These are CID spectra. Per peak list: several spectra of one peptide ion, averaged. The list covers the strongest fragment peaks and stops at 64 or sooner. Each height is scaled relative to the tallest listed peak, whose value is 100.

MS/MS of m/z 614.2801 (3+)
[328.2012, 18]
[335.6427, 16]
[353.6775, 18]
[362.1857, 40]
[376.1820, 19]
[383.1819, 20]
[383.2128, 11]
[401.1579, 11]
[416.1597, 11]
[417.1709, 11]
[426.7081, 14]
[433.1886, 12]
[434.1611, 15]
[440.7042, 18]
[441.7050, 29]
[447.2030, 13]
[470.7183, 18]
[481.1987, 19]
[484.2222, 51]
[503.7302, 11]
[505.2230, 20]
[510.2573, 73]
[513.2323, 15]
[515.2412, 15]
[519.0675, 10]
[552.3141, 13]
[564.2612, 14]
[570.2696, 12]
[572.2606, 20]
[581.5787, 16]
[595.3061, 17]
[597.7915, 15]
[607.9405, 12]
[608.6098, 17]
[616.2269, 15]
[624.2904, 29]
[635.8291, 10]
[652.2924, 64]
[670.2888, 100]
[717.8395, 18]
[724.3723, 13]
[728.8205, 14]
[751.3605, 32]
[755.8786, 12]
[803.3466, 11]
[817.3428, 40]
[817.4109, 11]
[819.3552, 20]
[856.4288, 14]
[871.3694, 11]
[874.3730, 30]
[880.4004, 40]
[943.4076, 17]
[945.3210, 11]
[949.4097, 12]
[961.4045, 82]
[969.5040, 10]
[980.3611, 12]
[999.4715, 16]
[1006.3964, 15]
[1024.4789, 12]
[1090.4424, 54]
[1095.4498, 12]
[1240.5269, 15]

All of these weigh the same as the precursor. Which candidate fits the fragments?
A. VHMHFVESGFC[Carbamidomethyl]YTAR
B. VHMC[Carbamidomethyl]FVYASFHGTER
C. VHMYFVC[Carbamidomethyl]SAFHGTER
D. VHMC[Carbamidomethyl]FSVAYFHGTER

A. Matching the b and y ions to the spectrum gives 16 for A, 2 for B, 4 for C and 2 for D.

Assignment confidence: 0.99
What each peak is: 335.6427 -> y5²⁺, 376.1820 -> b6²⁺, 440.7042 -> b7²⁺, 481.1987 -> y8²⁺, 484.2222 -> b8²⁺, 503.7302 -> b9-H2O²⁺, 505.2230 -> b4, 510.2573 -> y4, 513.2323 -> HFVE internal, 515.2412 -> MHFV internal, 624.2904 -> a5, 652.2924 -> b5, 670.2888 -> y5, 751.3605 -> b6, 817.3428 -> y6, 871.3694 -> y14²⁺, 874.3730 -> y7, 880.4004 -> b7, 943.4076 -> y8-H2O, 949.4097 -> b8-H2O, 961.4045 -> y8, 1090.4424 -> y9